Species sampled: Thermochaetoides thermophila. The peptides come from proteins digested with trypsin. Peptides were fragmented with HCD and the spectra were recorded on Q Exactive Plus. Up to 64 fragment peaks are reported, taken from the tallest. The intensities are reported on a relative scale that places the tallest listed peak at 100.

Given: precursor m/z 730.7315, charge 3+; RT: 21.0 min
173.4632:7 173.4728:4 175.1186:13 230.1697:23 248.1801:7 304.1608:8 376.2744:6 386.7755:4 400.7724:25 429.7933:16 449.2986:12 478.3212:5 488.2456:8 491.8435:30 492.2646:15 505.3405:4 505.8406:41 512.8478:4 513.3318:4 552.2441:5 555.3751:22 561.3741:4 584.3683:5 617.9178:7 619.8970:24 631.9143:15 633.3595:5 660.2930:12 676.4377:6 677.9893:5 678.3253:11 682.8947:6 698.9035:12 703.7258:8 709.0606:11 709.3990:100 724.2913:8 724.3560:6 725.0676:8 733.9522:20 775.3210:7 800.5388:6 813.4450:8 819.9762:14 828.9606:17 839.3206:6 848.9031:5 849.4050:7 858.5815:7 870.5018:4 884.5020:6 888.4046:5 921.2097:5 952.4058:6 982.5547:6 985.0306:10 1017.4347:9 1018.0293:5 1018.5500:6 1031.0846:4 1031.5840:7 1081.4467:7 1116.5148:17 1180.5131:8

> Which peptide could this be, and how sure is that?
(tmt)-VK(tmt)NPIVELDGDEM(ox)TR (almost certain)

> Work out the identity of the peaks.
mz,ion
175.1186,y1
230.1697,tag ion
400.7724,b3++
449.2986,b4++
488.2456,y4-CH4SO
505.8406,b5++
552.2441,y4
555.3751,b6++
619.8970,b7++
660.2930,y6-CH4SO
676.4377,b8++
709.3990,p-CH4SO+++
724.2913,y6
733.9522,b9++
775.3210,y7-CH4SO
800.5388,b3
819.9762,b11++
839.3206,y7
884.5020,b12++
888.4046,y8-CH4SO
952.4058,y8
1081.4467,y9
1116.5148,y10-CH4SO
1180.5131,y10